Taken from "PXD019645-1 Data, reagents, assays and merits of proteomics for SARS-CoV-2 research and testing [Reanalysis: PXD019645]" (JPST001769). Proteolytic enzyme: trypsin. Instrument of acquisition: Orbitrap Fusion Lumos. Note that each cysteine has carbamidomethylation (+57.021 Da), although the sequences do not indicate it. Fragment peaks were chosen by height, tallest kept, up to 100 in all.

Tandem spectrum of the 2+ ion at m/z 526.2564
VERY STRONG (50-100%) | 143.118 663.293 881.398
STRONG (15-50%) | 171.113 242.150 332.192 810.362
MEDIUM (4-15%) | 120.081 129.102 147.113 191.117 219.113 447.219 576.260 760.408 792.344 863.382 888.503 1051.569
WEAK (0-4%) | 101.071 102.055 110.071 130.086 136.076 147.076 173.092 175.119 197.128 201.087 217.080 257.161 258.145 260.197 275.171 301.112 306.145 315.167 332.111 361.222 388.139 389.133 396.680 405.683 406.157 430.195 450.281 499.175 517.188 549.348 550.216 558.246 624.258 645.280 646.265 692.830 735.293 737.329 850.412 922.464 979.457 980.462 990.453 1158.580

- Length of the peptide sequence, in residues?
  The peptide is 10 residues long.

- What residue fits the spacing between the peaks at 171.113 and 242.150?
  With a residue mass of 71.037, alanine (A) matches the gap of 71.037.

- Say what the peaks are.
  y1 (147.113); y2 (275.171); y3 (332.192); y4 (447.219); y5 (576.260); y6 (663.293); y7 (810.362); y7²⁺ (405.683); y8 (881.398); y9 (980.462); b2 (171.113); b3 (242.150); y1-H2O (129.102); y1-NH3 (130.086); y2-H2O (257.161); y2-NH3 (258.145); y3-NH3 (315.167); y4-NH3 (430.195); y5-H2O (558.246); y6-H2O (645.280); y6-NH3 (646.265); y7-H2O (792.344); y7-H2O²⁺ (396.680); y8-H2O (863.382); a2 (143.118); internal AF-CO (191.117); internal SE (217.080); internal AF (219.113); internal DGQ (301.112); internal AFS (306.145); internal SED (332.111); imm(Q) (101.071); imm(E) (102.055); imm(F) (120.081)

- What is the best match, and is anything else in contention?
  #1 AVAFSEDGQK (very high)